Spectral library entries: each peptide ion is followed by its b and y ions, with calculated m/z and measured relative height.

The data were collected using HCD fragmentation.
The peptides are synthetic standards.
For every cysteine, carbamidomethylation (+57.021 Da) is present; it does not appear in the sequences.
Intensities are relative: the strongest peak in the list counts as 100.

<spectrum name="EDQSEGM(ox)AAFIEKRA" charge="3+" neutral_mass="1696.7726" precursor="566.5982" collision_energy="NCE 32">
<mass_to_charge>555.292 663.330 763.446 616.378 905.520 619.814 374.251 503.294 834.483 453.264 417.745 382.227 727.359 526.781 245.077 373.135 246.156 308.692</mass_to_charge>
<I>100.0 79.7 45.2 31.9 31.8 31.4 29.9 29.7 27.9 24.7 15.1 13.6 10.6 10.5 10.2 5.2 5.1 4.9</I>
<label>"y10(2+)" "y12(2+)" "y6" "y5" "y8" "y11(2+)" "y3" "y4" "y7" "y8(2+)" "y7(2+)" "y6(2+)" "y13(2+)" "y9(2+)" "b2" "b3" "y2" "y5(2+)"</label>
</spectrum>

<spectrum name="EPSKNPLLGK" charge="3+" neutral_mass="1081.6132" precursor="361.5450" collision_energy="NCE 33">
<mass_to_charge>204.134 317.218 147.113 264.181 430.302 527.355 641.398 159.113 385.250 428.766 227.103 856.525 769.493</mass_to_charge>
<I>100.0 78.0 35.7 17.5 16.8 13.5 2.0 1.5 0.8 0.6 0.4 0.4 0.4</I>
<label>"y2" "y3" "y1" "y5(2+)" "y4" "y5" "y6" "y3(2+)" "y7(2+)" "y8(2+)" "b2" "y8" "y7"</label>
</spectrum>

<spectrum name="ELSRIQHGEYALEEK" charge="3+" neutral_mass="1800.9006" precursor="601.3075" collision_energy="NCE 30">
<mass_to_charge>642.820 147.113 763.884 727.410 525.770 938.447 607.302 780.394 461.249 752.383 828.405 243.134 276.155</mass_to_charge>
<I>100.0 98.6 78.8 69.1 60.6 40.8 38.5 34.0 32.2 32.2 27.8 24.7 23.0</I>
<label>"b11(2+)" "y1" "b13(2+)" "b6" "b9(2+)" "y8" "b10(2+)" "y13(2+)" "b8(2+)" "y6" "b14(2+)" "b2" "y2"</label>
</spectrum>

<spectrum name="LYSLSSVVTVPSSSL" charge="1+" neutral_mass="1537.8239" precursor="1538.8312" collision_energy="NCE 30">
<mass_to_charge>490.251 364.187 750.403 564.303 589.319 651.335 477.271 849.472 277.155 950.519 1049.588 789.435</mass_to_charge>
<I>100.0 24.1 22.5 18.0 16.7 14.8 13.9 13.4 8.5 7.2 4.9 4.8</I>
<label>"y5" "b3" "b7" "b5" "y6" "b6" "b4" "b8" "b2" "b9" "b10" "y8"</label>
</spectrum>

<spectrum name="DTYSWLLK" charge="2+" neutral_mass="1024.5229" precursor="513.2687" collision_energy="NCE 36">
<mass_to_charge>646.392 260.197 809.456 147.113 373.281 217.082 559.360 467.177 910.503 405.231</mass_to_charge>
<I>100.0 76.4 71.1 52.8 47.9 42.3 35.4 2.8 1.5 0.8</I>
<label>"y5" "y2" "y6" "y1" "y3" "b2" "y4" "b4" "y7" "y6(2+)"</label>
</spectrum>

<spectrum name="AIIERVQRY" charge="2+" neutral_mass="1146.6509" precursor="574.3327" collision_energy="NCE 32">
<mass_to_charge>483.796 361.209 185.128 565.309 182.081 810.483 583.356 466.241 682.425 338.182 482.272 298.213 425.730 963.537 850.453</mass_to_charge>
<I>100.0 95.0 88.4 59.1 44.8 42.0 30.7 25.2 17.4 16.8 15.4 14.3 11.1 9.3 7.9</I>
<label>"b8(2+)" "y5(2+)" "b2" "y4" "y1" "b7" "b5" "y3" "b6" "y2" "y7(2+)" "b3" "y6(2+)" "y7" "y6"</label>
</spectrum>

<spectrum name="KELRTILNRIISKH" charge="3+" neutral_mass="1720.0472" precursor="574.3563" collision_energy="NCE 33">
<mass_to_charge>156.077 783.496 562.849 719.449 675.920 675.933 732.462 597.372 619.391 597.870 527.330 796.983 258.145 284.172 484.288 547.346 741.462 427.777 854.546 628.378 968.589 980.600</mass_to_charge>
<I>100.0 47.3 4.2 3.9 1.7 1.7 1.6 1.0 0.9 0.7 0.7 0.7 0.7 0.6 0.6 0.5 0.4 0.3 0.3 0.3 0.3 0.2</I>
<label>"y1" "b13(2+)" "b9(2+)" "b12(2+)" "y11(2+)" "b11(2+)" "y12(2+)" "y5" "b10(2+)" "y10(2+)" "b4" "y13(2+)" "b2" "y2" "y4" "y9(2+)" "b6" "b7(2+)" "b7" "b5" "b8" "y8"</label>
</spectrum>

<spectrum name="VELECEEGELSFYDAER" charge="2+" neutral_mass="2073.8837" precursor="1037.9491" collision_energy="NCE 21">
<mass_to_charge>887.389 1186.537 1000.473 923.894 653.289 800.357 490.226 1315.580 1075.425 1604.653 889.361 229.118 1188.509 471.245 1444.623 760.318 375.199 342.202 1129.516 175.119 867.352 304.162 1275.541 946.382 631.276 802.830 1585.673 1422.609 1846.780 988.415</mass_to_charge>
<I>100.0 83.2 67.7 58.9 50.8 48.9 46.0 41.8 41.7 37.7 37.7 32.5 32.2 28.2 24.9 24.4 21.4 20.2 18.4 18.3 17.0 14.1 14.1 13.1 12.5 10.9 8.8 7.6 5.0 5.0</I>
<label>"y7" "y10" "y8" "y15(2+)" "y5" "y6" "y4" "y11" "b9" "y13" "b7" "b2" "b10" "b4" "y12" "b6" "y3" "b3" "y9" "y1" "y14(2+)" "y2" "b11" "b8" "b5" "y13(2+)" "b13" "b12" "y15" "y16(2+)"</label>
</spectrum>

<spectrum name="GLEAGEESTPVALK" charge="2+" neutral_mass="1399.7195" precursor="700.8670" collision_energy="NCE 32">
<mass_to_charge>171.113 1030.542 527.355 300.155 1101.579 147.113 844.477 715.435 260.197 331.234 973.520 1230.621</mass_to_charge>
<I>100.0 81.3 71.5 62.5 53.8 43.7 37.0 34.2 25.0 18.7 18.3 17.0</I>
<label>"b2" "y10" "y5" "b3" "y11" "y1" "y8" "y7" "y2" "y3" "y9" "y12"</label>
</spectrum>

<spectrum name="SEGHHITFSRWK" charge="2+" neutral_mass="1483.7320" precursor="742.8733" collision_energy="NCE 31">
<mass_to_charge>824.441 937.525 1074.584 661.305 634.836 411.162 548.221 606.325 147.113 576.781 537.796 723.394 669.821</mass_to_charge>
<I>100.0 88.7 79.7 43.2 42.5 42.0 35.8 26.5 25.0 23.8 22.2 20.2 11.4</I>
<label>"y6" "y7" "y8" "b6" "y10(2+)" "b4" "b5" "y9(2+)" "y1" "b10(2+)" "y8(2+)" "y5" "b11(2+)"</label>
</spectrum>

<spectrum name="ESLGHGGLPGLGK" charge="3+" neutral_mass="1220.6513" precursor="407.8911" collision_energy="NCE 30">
<mass_to_charge>236.150 471.293 374.240 204.134 698.420 418.243 446.754 317.218 147.113 503.296 546.812 641.398 387.187</mass_to_charge>
<I>100.0 85.5 59.2 47.2 23.7 17.1 17.0 16.9 13.6 7.8 4.9 4.0 1.6</I>
<label>"y5(2+)" "y5" "y4" "y2" "y8" "y9(2+)" "y10(2+)" "y3" "y1" "y11(2+)" "y12(2+)" "y7" "b4"</label>
</spectrum>

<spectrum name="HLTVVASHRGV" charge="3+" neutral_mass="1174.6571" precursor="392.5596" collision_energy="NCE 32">
<mass_to_charge>626.337 251.150 555.300 451.266 352.198 468.268 278.154 234.638 550.335 725.405 331.209 313.672 363.206 824.474 621.372 463.264 708.404 412.741 275.671 519.806 354.706 925.521 175.108 118.086 311.190 529.796</mass_to_charge>
<I>100.0 98.0 87.1 82.3 54.2 42.2 33.6 28.1 24.6 22.7 21.0 20.7 10.7 4.3 3.7 3.6 2.5 2.2 1.4 1.2 1.1 1.1 1.0 0.5 0.5 0.4</I>
<label>"y6" "b2" "y5" "b4" "b3" "y4" "y5(2+)" "y4(2+)" "b5" "y7" "y3" "y6(2+)" "y7(2+)" "y8" "b6" "y9(2+)" "b7" "y8(2+)" "b5(2+)" "y10(2+)" "b7(2+)" "y9" "y2" "y1" "b6(2+)" "b10(2+)"</label>
</spectrum>

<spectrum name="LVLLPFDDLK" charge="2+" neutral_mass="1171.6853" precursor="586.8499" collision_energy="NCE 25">
<mass_to_charge>734.372 960.540 213.160 326.244 847.456 367.690 439.328 260.197 637.319 424.232 1059.609 147.113 480.774 490.251</mass_to_charge>
<I>100.0 71.4 58.3 56.0 25.5 15.4 14.6 4.3 2.4 2.3 2.2 2.2 1.8 1.2</I>
<label>"y6" "y8" "b2" "b3" "y7" "y6(2+)" "b4" "y2" "y5" "y7(2+)" "y9" "y1" "y8(2+)" "y4"</label>
</spectrum>